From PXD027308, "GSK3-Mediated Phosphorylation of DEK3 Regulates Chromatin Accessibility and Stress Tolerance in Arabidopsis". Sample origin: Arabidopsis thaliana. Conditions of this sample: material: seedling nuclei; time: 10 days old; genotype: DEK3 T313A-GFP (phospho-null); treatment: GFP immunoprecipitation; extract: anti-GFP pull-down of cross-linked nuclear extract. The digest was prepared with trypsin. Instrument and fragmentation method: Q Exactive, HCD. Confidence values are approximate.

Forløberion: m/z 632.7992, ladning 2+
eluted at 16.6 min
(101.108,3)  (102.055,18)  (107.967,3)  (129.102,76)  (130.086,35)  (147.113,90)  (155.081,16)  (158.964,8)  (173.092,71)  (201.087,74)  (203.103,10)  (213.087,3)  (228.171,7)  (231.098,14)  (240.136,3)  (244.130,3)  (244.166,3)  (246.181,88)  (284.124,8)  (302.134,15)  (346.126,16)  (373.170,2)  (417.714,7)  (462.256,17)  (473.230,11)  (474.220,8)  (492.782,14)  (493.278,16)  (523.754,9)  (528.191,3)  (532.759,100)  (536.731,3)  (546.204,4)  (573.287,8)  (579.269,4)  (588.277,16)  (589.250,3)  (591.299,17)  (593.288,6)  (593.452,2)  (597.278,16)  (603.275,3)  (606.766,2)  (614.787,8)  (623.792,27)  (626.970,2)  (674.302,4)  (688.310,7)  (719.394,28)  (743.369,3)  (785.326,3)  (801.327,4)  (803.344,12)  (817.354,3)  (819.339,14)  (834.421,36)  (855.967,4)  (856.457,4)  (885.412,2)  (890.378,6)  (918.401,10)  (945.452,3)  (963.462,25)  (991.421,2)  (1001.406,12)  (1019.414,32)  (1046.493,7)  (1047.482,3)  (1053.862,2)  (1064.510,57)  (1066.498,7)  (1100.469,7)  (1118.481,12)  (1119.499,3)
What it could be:
1. AETEDKESEVK | almost certain
Modifications: none | Chemical formula: C51H85N13O24 | Precursor error: +0.6 ppm | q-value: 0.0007 | Precursor neutral mass: 1263.584 Da | Stretches of unproven order: none
Assignments: 101.108 imm K; 102.055 imm E; 129.102 y1-H2O; 130.086 y1-NH3; 147.113 y1; 173.092 a2; 201.087 b2; 203.103 int(ET-CO); 213.087 int(ET-H2O); 228.171 y2-H2O; 231.098 int(ET); 244.130 int(DK); 246.181 y2; 284.124 b3-H2O; 302.134 b3; 346.126 int(TED); 373.170 int(EDK); 417.714 y7²⁺; 462.256 y4; 473.230 y8-H2O²⁺; 474.220 int(TEDK); 523.754 y9-H2O²⁺; 528.191 b5-H2O; 532.759 y9²⁺; 546.204 b5; 573.287 y5-H2O; 588.277 y10-H2O²⁺; 591.299 y5; 597.278 y10²⁺; 623.792 precursor-H2O²⁺; 674.302 b6; 719.394 y6; 785.326 b7-H2O; 803.344 b7; 834.421 y7; 890.378 b8; 945.452 y8-H2O; 963.462 y8; 991.421 a9; 1001.406 b9-H2O; 1019.414 b9; 1046.493 y9-H2O; 1047.482 y9-NH3; 1064.510 y9; 1100.469 b10-H2O; 1118.481 b10